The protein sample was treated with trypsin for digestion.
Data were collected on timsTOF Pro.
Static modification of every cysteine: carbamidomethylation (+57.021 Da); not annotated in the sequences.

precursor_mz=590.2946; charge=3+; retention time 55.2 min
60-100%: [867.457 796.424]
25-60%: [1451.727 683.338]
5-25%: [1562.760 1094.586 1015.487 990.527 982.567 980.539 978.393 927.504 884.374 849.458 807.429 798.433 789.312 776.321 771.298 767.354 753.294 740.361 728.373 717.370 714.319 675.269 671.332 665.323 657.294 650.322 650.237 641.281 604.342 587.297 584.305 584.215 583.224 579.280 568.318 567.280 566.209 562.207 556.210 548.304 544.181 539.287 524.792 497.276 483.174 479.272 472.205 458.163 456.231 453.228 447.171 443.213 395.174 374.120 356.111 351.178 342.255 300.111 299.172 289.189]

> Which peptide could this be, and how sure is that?
STEEDINLALDAAHAAK 0.99

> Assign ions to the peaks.
y3: 289.189
y5: 497.276
y6: 568.318
y7: 683.338
y8: 796.424
y9: 867.457
y10: 980.539
y11: 1094.586
y12(2+): 604.342
y14: 1451.727
b4: 447.171
b5: 562.207
b6: 675.269
b7: 789.312
y7-H2O: 665.323
y9-H2O: 849.458
y11-NH3(2+): 539.287
y14-H2O(2+): 717.370
y15-H2O: 1562.760
b3-H2O: 300.111
b5-H2O: 544.181
b7-H2O: 771.298
b8-H2O: 884.374
b15-H2O(2+): 767.354